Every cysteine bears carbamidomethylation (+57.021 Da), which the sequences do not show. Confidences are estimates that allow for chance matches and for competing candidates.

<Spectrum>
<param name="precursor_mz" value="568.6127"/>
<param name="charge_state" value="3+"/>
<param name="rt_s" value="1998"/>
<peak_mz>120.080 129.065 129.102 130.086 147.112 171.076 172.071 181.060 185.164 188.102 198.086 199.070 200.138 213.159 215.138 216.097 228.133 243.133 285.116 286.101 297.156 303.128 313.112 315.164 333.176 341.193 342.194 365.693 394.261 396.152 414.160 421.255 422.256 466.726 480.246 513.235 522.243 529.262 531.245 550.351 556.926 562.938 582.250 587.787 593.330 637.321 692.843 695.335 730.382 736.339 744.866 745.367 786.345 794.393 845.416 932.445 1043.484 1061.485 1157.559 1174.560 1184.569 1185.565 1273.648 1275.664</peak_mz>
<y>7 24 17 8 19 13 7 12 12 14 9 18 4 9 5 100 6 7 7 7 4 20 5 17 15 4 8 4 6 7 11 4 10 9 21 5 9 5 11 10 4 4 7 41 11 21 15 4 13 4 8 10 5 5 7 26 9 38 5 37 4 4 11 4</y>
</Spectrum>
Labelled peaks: 147.112 (y1 +K), 333.176 (y3 +GE), 480.246 (y4 +F), 593.330 (y5 +I), 730.382 (y6 +H), 365.693 (y6^2), 845.416 (y7 +D), 932.445 (y8 +S), 466.726 (y8^2), 1061.485 (y9 +E), 531.245 (y9^2), 1174.560 (y10 +L), 587.787 (y10^2), 1273.648 (y11 +V), 637.321 (y11^2), 744.866 (y13^2 +SQ), 216.097 (b2 +TN), 303.128 (b3 +S), 129.102 (y1-H2O), 130.086 (y1-NH3), 315.164 (y3-H2O), 1043.484 (y9-H2O), 522.243 (y9-H2O^2), 1157.559 (y10-NH3), 692.843 (y12-NH3^2), 736.339 (y13-NH3^2), 198.086 (b2-H2O), 199.070 (b2-NH3), 285.116 (b3-H2O), 286.101 (b3-NH3), 414.160 (b4-NH3), 513.235 (b5-NH3), 188.102 (a2), 562.938 (p-NH3^3), 185.164 (VL-CO internal), 200.138 (QV-CO internal), 213.159 (VL internal), 215.138 (LE-CO internal), 228.133 (QV internal), 243.133 (LE internal), 120.080 (imm(F)), 745.367 (y13^2 M+1)
Call: TNSQVLESDHIFGEK 99%
Formula: C73H114N20O27 | Theoretical neutral mass: 1702.8162 Da | Intensity explained: 80% | Source protein: UDP-Glucose Glycoprotein glucosylTransferase (uggt-1, Q9GPA0) | Neutral mass: 1702.816 Da | Order not shown by the fragments: T1-N2, G13-E14

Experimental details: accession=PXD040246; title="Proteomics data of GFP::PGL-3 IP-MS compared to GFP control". Sample: Caenorhabditis elegans. Sample conditions: material: embryos; treatment: heat stress (26 °C); extract: GFP-Trap immunoprecipitation. The enzyme used for digestion was trypsin. Acquisition details: instrument Orbitrap Exploris 480, fragmentation HCD.